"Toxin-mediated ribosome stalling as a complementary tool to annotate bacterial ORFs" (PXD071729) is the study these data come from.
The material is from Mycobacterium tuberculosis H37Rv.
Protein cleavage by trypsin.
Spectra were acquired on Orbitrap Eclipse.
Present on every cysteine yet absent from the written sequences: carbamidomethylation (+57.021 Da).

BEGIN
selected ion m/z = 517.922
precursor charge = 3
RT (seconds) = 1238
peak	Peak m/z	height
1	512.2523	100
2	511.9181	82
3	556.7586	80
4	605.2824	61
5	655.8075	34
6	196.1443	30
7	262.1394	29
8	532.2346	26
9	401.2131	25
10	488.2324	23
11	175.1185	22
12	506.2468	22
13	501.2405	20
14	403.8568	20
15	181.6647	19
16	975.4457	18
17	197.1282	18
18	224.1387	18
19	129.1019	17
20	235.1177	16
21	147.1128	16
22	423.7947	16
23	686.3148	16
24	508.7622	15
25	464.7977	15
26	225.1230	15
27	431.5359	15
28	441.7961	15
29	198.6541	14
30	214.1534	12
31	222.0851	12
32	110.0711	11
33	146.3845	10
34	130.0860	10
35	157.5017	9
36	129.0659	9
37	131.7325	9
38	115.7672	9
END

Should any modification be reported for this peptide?
No reportable modification.

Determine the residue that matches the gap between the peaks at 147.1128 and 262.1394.
The gap is 115.0266, which matches aspartate (D), residue mass 115.0269.

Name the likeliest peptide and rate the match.
QLTPHANRDQEDK - 99%

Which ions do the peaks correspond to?
  147.1128 y1
  262.1394 y2
  975.4457 y8
  488.2324 y8++
  556.7586 y9++
  605.2824 y10++
  403.8568 y10+++
  655.8075 y11++
  129.1019 y1-H2O
  130.0860 y1-NH3
  224.1387 b2-H2O
  225.1230 b2-NH3
  214.1534 a2
  511.9181 parent-H2O+++
  512.2523 parent-NH3+++
  235.1177 int. PH
  110.0711 immonium H